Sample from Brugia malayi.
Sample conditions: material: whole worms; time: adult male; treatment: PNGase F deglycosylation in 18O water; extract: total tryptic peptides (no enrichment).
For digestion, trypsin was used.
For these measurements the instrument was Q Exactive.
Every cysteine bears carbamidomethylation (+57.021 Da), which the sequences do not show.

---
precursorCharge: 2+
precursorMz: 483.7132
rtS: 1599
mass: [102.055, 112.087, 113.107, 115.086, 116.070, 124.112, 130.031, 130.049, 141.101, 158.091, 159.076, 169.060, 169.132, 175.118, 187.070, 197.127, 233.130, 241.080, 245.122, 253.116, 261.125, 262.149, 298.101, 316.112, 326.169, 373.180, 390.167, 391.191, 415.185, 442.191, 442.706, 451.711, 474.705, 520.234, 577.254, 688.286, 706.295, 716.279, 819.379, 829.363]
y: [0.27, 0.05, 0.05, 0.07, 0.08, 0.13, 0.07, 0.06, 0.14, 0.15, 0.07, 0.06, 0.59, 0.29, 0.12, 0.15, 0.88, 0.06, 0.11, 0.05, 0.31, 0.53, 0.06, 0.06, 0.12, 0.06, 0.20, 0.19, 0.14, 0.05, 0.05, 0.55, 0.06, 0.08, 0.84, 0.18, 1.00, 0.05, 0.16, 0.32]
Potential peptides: {"M[Oxidation]LEGEESR": "99%"}
Elemental formula: C37H63N11O17S
Bonds covered: 7 of 7
Protein's organism: Brugia malayi
Annotation: Imm-E 102.06; Imm-R-NH3 112.09; y1-NH3 158.09; internal-EG-CO 159.08; internal-EG-H2O 169.06; y1 175.12; internal-EG 187.07; b2-CH4SO 197.13; a2 233.13; y2-NH3 245.12; b2 261.13; y2 262.15; internal-EGE-H2O 298.10; internal-EGE 316.11; b3-CH4SO 326.17; y3-H2O 373.18; b3 390.17; y3 391.19; precursor-CH4SO^2 451.71; precursor-H2O^2 474.71; y4 520.23; y5 577.25; y6-H2O 688.29; y6 706.30; y7 819.38